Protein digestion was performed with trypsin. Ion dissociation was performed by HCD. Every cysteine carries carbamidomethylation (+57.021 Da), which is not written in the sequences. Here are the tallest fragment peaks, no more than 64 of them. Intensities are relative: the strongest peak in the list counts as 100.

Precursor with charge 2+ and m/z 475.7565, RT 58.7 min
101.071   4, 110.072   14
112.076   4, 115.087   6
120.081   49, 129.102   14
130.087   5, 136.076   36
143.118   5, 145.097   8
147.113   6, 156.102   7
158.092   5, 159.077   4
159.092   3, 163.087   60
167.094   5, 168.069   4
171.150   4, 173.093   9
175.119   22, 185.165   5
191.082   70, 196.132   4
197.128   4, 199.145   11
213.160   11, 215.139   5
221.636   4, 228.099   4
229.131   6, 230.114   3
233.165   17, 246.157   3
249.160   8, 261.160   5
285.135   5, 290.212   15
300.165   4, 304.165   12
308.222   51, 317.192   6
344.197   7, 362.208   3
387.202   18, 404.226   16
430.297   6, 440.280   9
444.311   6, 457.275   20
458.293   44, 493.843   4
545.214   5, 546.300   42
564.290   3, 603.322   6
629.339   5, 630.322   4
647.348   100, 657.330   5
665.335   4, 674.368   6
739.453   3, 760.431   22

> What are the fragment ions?
y1 175.12, y2 246.16, y3 317.19, y4 404.23, y6 546.30, y7 647.35, y8 760.43, b1 191.08, b2 304.17, y1-NH3 158.09, y2-NH3 229.13, y3-NH3 300.17, y7-H2O 629.34, y7-NH3 630.32, b3-H2O 387.20, a1 163.09, internal TA-CO 145.10, internal AS 159.08, internal TA 173.09, internal IT-H2O 197.13, internal IT 215.14, internal AAS 230.11, immonium F 120.08

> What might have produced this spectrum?
[+43.0058]-FITAASAAR (prob. 99%)